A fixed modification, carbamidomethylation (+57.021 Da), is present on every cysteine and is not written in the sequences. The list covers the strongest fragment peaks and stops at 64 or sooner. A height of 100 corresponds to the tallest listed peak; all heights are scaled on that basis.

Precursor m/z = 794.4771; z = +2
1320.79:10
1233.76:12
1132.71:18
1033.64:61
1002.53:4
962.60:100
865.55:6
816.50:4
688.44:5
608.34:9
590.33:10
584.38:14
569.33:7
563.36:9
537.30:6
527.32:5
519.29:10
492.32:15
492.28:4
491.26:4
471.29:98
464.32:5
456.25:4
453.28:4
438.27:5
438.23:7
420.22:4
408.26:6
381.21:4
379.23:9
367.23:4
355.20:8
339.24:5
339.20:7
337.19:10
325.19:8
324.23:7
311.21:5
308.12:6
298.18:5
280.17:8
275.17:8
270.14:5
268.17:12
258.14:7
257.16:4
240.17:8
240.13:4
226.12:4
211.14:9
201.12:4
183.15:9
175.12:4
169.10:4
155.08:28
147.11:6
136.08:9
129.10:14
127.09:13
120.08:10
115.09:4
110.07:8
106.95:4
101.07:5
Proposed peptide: GPLSTVAPAPLLPVQK [secure]
Theoretical neutral mass: 1586.9396 Da; Precursor error: +0.0 ppm; Cleavages seen: 11 of 15; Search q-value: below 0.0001; Species: Homo sapiens; Measured neutral mass: 1586.940 Da
Labelled peaks: 101.07: imm Q; 127.09: a2; 129.10: y1-H2O; 147.11: y1; 155.08: b2; 169.10: AP internal; 183.15: PL-CO internal; 201.12: LS internal; 211.14: PL internal; 240.13: APA internal; 240.17: a3; 257.16: y2-H2O; 258.14: y2-NH3; 268.17: b3; 275.17: y2; 280.17: PLS-H2O internal; 298.18: PLS internal; 324.23: PLL internal; 325.19: PVQ internal; 337.19: b4-H2O; 339.20: VAPA internal; 355.20: b4; 379.23: PAPL internal; 438.23: b5-H2O; 438.27: LPVQ internal; 453.28: y4-H2O; 456.25: b5; 471.29: y4; 492.32: PAPLL internal; 537.30: b6-H2O; 569.33: PLSTVA internal; 584.38: y5; 608.34: b7-H2O; 865.55: y8; 962.60: y9; 1033.64: y10; 1132.71: y11; 1233.76: y12; 1320.79: y13

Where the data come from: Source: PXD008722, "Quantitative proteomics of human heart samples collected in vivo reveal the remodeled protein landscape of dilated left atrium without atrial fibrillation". The sample is from Homo sapiens. Conditions of this sample: material: right atrium biopsy; clinical group: mitral valve regurgitation; fraction: 5. The protease used was trypsin. Acquisition: HCD on Q Exactive.